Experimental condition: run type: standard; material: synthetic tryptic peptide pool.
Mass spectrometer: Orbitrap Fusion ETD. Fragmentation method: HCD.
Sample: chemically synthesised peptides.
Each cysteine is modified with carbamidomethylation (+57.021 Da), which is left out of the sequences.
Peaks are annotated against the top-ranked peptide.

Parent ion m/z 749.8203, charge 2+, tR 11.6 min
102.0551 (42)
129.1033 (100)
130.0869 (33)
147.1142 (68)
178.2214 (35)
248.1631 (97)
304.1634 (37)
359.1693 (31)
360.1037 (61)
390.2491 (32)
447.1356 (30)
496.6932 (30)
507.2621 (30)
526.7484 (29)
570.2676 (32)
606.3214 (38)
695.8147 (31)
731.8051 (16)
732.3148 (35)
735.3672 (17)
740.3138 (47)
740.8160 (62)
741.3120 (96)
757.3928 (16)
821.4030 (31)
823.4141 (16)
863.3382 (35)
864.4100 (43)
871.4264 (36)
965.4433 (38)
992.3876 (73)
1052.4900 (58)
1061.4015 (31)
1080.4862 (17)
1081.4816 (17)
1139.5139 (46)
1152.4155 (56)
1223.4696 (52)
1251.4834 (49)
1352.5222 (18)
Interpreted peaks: 102.0551 [immonium E]; 129.1033 [y1-H2O]; 130.0869 [y1-NH3]; 147.1142 [y1]; 248.1631 [y2]; 359.1693 [b3]; 496.6932 [b8++]; 507.2621 [y4]; 740.8160 [precursor-H2O++]; 741.3120 [precursor-NH3++]; 863.3382 [b7]; 992.3876 [b8]; 1152.4155 [b9]; 1251.4834 [b10]; 1352.5222 [b11]
ID: RSDCESQECVTK [99%]
Mods: only the fixed ones; Molecular formula: C56H95N19O25S2; Theoretical neutral mass: 1497.6188 Da; Backbone bonds with an ion: 6 of 11; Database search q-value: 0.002; Neutral mass: 1497.626 Da; Termini: one end was not made by the enzyme; Order taken from the database: R1-D3, C4-Q7